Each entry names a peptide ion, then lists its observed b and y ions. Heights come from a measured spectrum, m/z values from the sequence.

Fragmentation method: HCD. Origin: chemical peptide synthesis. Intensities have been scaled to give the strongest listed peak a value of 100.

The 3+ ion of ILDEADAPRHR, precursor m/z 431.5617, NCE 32
(175.119, 34) (y1)
(227.175, 7) (b2)
(283.169, 6) (y4^2+)
(312.178, 8) (y2)
(318.688, 94) (y5^2+)
(342.202, 1) (b3)
(376.202, 4) (y6^2+)
(411.720, 19) (y7^2+)
(476.241, 51) (y8^2+)
(533.755, 100) (y9^2+)
(565.332, 4) (y4)
(590.297, 66) (y10^2+)
(636.369, 3) (y5)
(751.396, 2) (y6)
(822.433, 1) (y7)

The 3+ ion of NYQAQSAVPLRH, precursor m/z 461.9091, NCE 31
(156.077, 26) (y1)
(261.661, 26) (y4^2+)
(278.114, 5) (b2)
(311.195, 1) (y5^2+)
(312.178, 3) (y2)
(390.230, 1) (y7^2+)
(406.172, 7) (b3)
(425.262, 5) (y3)
(454.259, 1) (y8^2+)
(477.209, 4) (b4)
(489.778, 3) (y9^2+)
(522.315, 100) (y4)
(553.807, 2) (y10^2+)
(605.268, 2) (b5)
(621.383, 12) (y5)
(692.300, 3) (b6)
(692.420, 5) (y6)
(763.337, 2) (b7)
(779.452, 12) (y7)
(907.511, 4) (y8)
(978.548, 2) (y9)

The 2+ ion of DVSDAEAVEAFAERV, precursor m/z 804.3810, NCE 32
(215.103, 48) (b2)
(274.187, 16) (y2)
(302.135, 12) (b3)
(403.230, 10) (y3)
(417.162, 16) (b4)
(474.267, 29) (y4)
(488.199, 17) (b5)
(617.241, 14) (b6)
(621.336, 34) (y5)
(688.278, 18) (b7)
(692.373, 49) (y6)
(787.347, 3) (b8)
(821.415, 100) (y7)
(916.389, 2) (b9)
(920.484, 70) (y8)
(991.521, 86) (y9)
(1120.563, 50) (y10)
(1191.600, 23) (y11)
(1306.627, 15) (y12)
(1393.659, 23) (y13)

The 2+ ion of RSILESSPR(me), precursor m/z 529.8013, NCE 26
(189.135, 32) (y1)
(244.140, 4) (b2)
(286.187, 19) (y2)
(357.224, 9) (b3)
(373.219, 3) (y3)
(460.251, 100) (y4)
(470.309, 10) (b4)
(589.294, 12) (y5)
(599.351, 98) (b5)
(686.383, 8) (b6)
(702.378, 14) (y6)
(773.415, 53) (b7)
(815.462, 12) (y7)
(870.468, 9) (b8)
(902.494, 50) (y8)

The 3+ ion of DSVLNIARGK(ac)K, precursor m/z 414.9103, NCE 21
(147.113, 1) (y1)
(159.113, 2) (y2^2+)
(203.066, 10) (b2)
(301.193, 1) (y5^2+)
(302.135, 3) (b3)
(357.735, 3) (y6^2+)
(414.756, 37) (y7^2+)
(471.298, 100) (y8^2+)
(520.832, 65) (y9^2+)
(564.348, 6) (y10^2+)
(601.378, 3) (y5)
(714.462, 2) (y6)
(828.505, 2) (y7)

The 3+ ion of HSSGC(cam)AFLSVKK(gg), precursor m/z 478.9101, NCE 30
(225.098, 8) (b2)
(261.156, 16) (y1)
(265.095, 9) (b5^2+)
(288.179, 1) (y4^2+)
(300.613, 13) (b6^2+)
(344.721, 4) (y5^2+)
(369.152, 3) (b4)
(374.148, 4) (b7^2+)
(389.251, 27) (y2)
(474.206, 2) (b9^2+)
(488.319, 15) (y3)
(529.182, 29) (b5)
(575.351, 69) (y4)
(600.219, 100) (b6)
(688.435, 38) (y5)
(747.288, 51) (b7)
(835.504, 8) (y6)
(860.372, 3) (b8)
(906.541, 1) (y7)

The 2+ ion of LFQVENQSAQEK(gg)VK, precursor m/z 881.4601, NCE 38
(147.113, 24) (y1)
(246.181, 24) (y2)
(261.160, 91) (b2)
(389.218, 100) (b3)
(488.319, 78) (y3)
(617.362, 60) (y4)
(745.420, 27) (y5)
(816.457, 61) (y6)
(903.489, 73) (y7)
(1031.548, 26) (y8)
(1145.591, 43) (y9)
(1274.634, 45) (y10)
(1373.702, 25) (y11)

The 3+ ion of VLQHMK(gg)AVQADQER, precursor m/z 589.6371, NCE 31
(175.119, 11) (y1)
(213.160, 17) (b2)
(274.127, 1) (y4^2+)
(304.162, 5) (y2)
(341.218, 5) (b3)
(373.675, 6) (y6^2+)
(423.209, 2) (y7^2+)
(426.231, 8) (b6^2+)
(432.220, 27) (y3)
(461.750, 19) (b7^2+)
(478.277, 9) (b4)
(511.284, 16) (b8^2+)
(547.247, 32) (y4)
(575.313, 4) (b9^2+)
(579.797, 3) (y9^2+)
(609.318, 11) (b5)
(610.832, 2) (b10^2+)
(618.284, 97) (y5)
(645.317, 5) (y10^2+)
(713.846, 27) (y11^2+)
(746.343, 100) (y6)
(777.876, 12) (y12^2+)
(834.418, 18) (y13^2+)
(845.411, 23) (y7)
(851.456, 11) (b6)
(916.448, 19) (y8)
(922.493, 21) (b7)
(1021.561, 10) (b8)
(1158.586, 5) (y9)
(1289.627, 3) (y10)

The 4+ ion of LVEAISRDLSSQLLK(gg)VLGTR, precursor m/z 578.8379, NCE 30
(175.119, 7) (y1)
(213.160, 66) (b2)
(276.167, 8) (y2)
(333.188, 65) (y3)
(342.202, 15) (b3)
(394.243, 21) (y6^2+)
(413.239, 6) (b4)
(446.272, 66) (y4)
(450.785, 24) (y7^2+)
(507.327, 16) (y8^2+)
(545.341, 76) (y5)
(596.343, 4) (y15^3+)
(614.872, 3) (y10^2+)
(634.037, 7) (y16^3+)
(650.349, 6) (b12^2+)
(657.716, 20) (y17^3+)
(658.388, 21) (y11^2+)
(700.731, 100) (y18^3+)
(706.891, 5) (b13^2+)
(733.753, 24) (y19^3+)
(772.444, 3) (y13^2+)
(787.478, 82) (y6)
(884.484, 10) (b8)
(894.010, 11) (y15^2+)
(900.562, 51) (y7)
(950.552, 10) (y16^2+)
(986.071, 13) (y17^2+)
(997.568, 3) (b9)
(1013.647, 18) (y8)
(1299.690, 6) (b12)

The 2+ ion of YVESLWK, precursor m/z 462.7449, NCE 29
(147.113, 18) (y1)
(263.139, 17) (b2)
(333.192, 37) (y2)
(381.213, 5) (y6^2+)
(446.276, 7) (y3)
(533.308, 20) (y4)
(662.351, 100) (y5)
(761.419, 41) (y6)

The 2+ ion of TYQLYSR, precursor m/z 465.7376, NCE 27
(175.119, 3) (y1)
(262.151, 8) (y2)
(265.118, 17) (b2)
(333.682, 3) (y5^2+)
(393.177, 7) (b3)
(415.214, 4) (y6^2+)
(425.214, 21) (y3)
(506.261, 2) (b4)
(538.298, 43) (y4)
(666.357, 100) (y5)
(829.420, 5) (y6)